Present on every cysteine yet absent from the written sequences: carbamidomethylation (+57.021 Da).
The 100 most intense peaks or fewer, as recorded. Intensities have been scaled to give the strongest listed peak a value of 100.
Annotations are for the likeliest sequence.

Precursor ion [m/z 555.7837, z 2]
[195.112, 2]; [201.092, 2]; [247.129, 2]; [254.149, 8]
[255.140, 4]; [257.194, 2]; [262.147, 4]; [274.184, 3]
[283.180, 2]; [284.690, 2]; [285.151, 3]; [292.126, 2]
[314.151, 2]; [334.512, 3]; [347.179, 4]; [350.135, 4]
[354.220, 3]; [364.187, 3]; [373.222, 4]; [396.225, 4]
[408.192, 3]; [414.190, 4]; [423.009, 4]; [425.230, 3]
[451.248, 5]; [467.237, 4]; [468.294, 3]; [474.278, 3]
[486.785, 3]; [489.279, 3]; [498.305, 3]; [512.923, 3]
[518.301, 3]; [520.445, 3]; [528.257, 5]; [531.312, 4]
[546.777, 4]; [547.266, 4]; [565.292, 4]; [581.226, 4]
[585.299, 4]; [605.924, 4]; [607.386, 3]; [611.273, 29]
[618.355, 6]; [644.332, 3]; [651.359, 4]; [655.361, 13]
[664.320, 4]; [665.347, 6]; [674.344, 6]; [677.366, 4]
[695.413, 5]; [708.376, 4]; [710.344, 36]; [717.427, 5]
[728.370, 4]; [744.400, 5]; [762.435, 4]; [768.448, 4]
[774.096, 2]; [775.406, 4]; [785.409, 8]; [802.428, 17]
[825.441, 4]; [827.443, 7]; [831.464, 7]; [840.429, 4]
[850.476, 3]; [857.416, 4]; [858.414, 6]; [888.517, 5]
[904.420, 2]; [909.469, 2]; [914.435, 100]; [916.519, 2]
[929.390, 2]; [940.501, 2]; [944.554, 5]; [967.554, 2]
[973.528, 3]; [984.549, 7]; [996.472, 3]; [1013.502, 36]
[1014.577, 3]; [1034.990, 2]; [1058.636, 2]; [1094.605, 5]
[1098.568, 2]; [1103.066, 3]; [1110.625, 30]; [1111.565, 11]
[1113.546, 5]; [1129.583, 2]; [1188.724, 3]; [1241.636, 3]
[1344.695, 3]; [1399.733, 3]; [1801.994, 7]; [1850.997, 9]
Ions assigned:
- 254.149: b3
- 262.147: y2
- 350.135: internal SFD
- 546.777: precursor-H2O++
- 547.266: precursor-NH3++
- 611.273: y5
- 710.344: y6
- 857.416: y7
- 914.435: y8
- 996.472: y9-NH3
- 1013.502: y9
First choice: PVGFVSFDSR (prob. 99%)
Theoretical neutral mass: 1109.5506 Da; Cleavages seen: 6 of 9; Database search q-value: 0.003; Protein match: RNA-binding protein with multiple splicing (Rbpms, Q9WVB0); Protein positions: 62-71; Neutral mass: 1109.553 Da; Peptide ends: one end was not made by the enzyme; Residues whose order the peaks leave open: S6-D8, S9-R10

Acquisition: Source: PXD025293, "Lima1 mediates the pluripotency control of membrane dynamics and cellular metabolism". The biological material was derived from Mus musculus. Sample conditions: treatment: proximity-dependent biotinylation of Lima1 interactors; extract: anti-biotin antibody enrichment of biotinylated peptides. Protease: trypsin. Spectra from timsTOF Pro. Fragments with a clear isotope pattern were recalculated as singly charged ions.